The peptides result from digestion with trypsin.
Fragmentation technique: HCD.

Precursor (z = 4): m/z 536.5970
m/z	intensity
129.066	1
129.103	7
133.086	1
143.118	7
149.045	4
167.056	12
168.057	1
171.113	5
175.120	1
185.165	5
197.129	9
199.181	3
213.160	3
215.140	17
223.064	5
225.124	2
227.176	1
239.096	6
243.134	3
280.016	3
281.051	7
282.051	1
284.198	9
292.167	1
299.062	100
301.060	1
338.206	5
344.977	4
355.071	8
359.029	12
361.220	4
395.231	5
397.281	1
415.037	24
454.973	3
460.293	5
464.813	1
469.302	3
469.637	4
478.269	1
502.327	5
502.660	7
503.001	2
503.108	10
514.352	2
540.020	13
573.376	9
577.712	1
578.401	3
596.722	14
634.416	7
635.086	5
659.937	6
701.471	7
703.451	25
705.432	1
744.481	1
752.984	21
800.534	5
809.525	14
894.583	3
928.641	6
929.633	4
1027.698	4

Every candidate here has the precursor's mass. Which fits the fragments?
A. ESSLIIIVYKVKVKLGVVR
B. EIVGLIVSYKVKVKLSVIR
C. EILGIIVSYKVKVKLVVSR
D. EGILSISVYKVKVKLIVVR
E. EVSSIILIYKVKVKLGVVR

Choice C, EILGIIVSYKVKVKLVVSR. The number of matched b and y ions is 1 for A, 3 for B, 23 for C, 2 for D and 2 for E.

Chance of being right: 99%
Assigned peaks: y1 = 175.120, y3 = 361.220, y4 = 460.293, y5 = 573.376, y6 = 701.471, y7 = 800.534, y8 = 928.641, y8^2 = 464.813, y9 = 1027.698, y9^2 = 514.352, y10^2 = 578.401, y11^2 = 659.937, y12^2 = 703.451, y12^3 = 469.302, y13^2 = 752.984, y13^3 = 502.327, y14^2 = 809.525, y14^3 = 540.020, y15^3 = 577.712, y16^2 = 894.583, y16^3 = 596.722, y17^3 = 634.416, b2 = 243.134, y13-NH3^2 = 744.481, b2-H2O = 225.124, b3-H2O = 338.206, b4-H2O = 395.231, a2 = 215.140, int. LG-CO = 143.118, int. LG = 171.113, int. IV-CO = 185.165, int. IL-CO = 199.181, int. IV = 213.160, int. IL = 227.176, int. ILG = 284.198, int. YK = 292.167, int. ILGI = 397.281, int. VSYK = 478.269, y12^3 isotope = 469.637, y13^3 isotope = 502.660